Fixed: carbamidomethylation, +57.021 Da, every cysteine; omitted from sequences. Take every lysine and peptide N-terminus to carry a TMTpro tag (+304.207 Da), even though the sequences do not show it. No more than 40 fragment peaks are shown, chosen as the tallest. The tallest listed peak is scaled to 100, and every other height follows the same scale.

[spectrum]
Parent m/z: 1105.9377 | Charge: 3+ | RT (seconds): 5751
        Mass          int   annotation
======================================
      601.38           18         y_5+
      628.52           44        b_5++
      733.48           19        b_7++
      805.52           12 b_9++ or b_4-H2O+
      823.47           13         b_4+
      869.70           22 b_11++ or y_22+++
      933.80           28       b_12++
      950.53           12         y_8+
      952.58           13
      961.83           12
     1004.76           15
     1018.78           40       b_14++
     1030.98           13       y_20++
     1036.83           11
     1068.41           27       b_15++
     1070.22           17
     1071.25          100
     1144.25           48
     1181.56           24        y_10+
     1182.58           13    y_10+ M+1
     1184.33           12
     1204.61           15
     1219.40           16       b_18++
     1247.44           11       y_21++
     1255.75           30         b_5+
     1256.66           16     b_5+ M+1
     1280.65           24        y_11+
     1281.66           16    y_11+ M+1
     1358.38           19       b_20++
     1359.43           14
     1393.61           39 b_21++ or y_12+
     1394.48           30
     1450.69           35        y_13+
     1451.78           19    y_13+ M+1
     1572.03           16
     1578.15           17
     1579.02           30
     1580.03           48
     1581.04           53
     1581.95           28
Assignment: YQNLKPIGSGAQGIVCAAYDAILER (very strong, 99%)
PTMs: only the fixed ones; Elemental formula: C135[13C]14H241N35[15N]4O43S; Calculated monoisotopic mass: 3314.7942 Da; Precursor mass error: -0.9 ppm; Intensity explained: 52%; Precursor neutral mass: 3314.791 Da; Order taken from the database: Y1-L4, P6-I7, G8-Q12, G13-I14, C16-A17, Y19-D20, A21-R25

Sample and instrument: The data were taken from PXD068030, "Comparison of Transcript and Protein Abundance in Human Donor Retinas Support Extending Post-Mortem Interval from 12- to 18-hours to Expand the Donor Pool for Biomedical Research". Species sampled: Homo sapiens. Experimental condition: material: retina (macular punch inferior to fovea); mixed in multiplex: post-mortem interval 12 h and 18 h, 7 donors; fraction: high pH fraction 33% acetonitrile. The enzyme used for digestion was trypsin. Spectra were recorded on Orbitrap Eclipse using CID fragmentation. Low-resolution MS/MS; allow 0.5 m/z on fragment masses.